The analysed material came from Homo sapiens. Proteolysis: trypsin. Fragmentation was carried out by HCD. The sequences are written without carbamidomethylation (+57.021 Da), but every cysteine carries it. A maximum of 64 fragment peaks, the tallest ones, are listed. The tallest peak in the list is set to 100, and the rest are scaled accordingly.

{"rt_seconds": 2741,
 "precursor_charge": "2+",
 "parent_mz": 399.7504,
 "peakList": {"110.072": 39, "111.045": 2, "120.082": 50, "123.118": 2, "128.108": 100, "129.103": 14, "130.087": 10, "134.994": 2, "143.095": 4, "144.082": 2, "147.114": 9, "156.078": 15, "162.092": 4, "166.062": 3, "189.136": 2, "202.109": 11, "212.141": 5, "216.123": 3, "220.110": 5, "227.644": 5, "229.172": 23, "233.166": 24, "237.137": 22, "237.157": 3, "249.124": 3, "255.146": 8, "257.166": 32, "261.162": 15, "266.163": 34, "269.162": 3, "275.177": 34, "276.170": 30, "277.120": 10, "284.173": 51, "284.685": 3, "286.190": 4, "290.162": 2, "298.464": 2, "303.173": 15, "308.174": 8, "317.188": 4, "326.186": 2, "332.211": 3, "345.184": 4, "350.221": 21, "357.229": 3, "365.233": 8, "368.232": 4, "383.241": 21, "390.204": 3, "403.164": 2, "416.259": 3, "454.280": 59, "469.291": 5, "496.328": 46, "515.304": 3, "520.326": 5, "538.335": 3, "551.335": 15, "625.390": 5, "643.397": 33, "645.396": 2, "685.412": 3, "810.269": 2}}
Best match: (ac)-LFIVHK, 0.85; or (ac)-IFLVHK, 0.10
Backbone bonds with an ion: 5 of 5; Measured neutral mass: 797.486 Da
Identified fragments (best match): y1 +K at 147.114 | y2 +H at 284.173 | y3 +V at 383.241 | y4 +I at 496.328 | y5 +F at 643.397 | b2 +(ac)-LF at 303.173 | b3 +I at 416.259 | y1-H2O at 129.103 | y1-NH3 at 130.087 | y2-H2O at 266.163 | y3-H2O at 365.233 | a1 at 128.108 | a2 at 275.177 | int. FI-CO at 233.166 | int. VH at 237.137 | int. FI at 261.162 | int. IVH at 350.221 | immonium H at 110.072 | immonium F at 120.082